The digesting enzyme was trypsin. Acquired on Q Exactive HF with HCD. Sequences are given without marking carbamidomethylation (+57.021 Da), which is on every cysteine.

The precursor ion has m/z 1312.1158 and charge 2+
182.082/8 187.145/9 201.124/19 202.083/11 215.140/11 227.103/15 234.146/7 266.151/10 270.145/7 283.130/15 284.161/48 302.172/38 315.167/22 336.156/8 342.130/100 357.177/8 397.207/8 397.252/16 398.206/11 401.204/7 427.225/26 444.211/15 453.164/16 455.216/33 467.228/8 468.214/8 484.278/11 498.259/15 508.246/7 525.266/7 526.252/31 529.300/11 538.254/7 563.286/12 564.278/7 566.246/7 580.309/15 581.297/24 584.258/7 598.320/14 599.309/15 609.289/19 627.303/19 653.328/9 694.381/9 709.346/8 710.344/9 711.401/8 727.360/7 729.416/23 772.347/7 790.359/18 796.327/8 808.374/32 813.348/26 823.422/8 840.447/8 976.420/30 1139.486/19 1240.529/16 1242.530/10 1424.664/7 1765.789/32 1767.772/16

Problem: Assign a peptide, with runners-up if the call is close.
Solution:
- SLTISNLEPEDIATYYCQQYSK: secure

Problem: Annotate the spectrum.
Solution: 234.146 [y2]; 397.207 [y3]; 525.266 [y4]; 653.328 [y5]; 976.420 [y7]; 1139.486 [y8]; 1240.529 [y9]; 1424.664 [y11]; 1765.789 [y14]; 201.124 [b2]; 302.172 [b3]; 729.416 [b7]; 508.246 [y4-NH3]; 796.327 [y6-NH3]; 284.161 [b3-H2O]; 484.278 [b5-H2O]; 598.320 [b6-H2O]; 599.309 [b6-NH3]; 711.401 [b7-H2O]; 840.447 [b8-H2O]; 315.167 [internal ISN]; 336.156 [internal ATY]; 342.130 [internal PED]; 357.177 [internal NLE]; 401.204 [internal DIAT]; 444.211 [internal SNLE]; 455.216 [internal PEDI]; 526.252 [internal PEDIA]; 627.303 [internal PEDIAT]

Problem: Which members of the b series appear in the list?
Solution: b2, b3 and b7.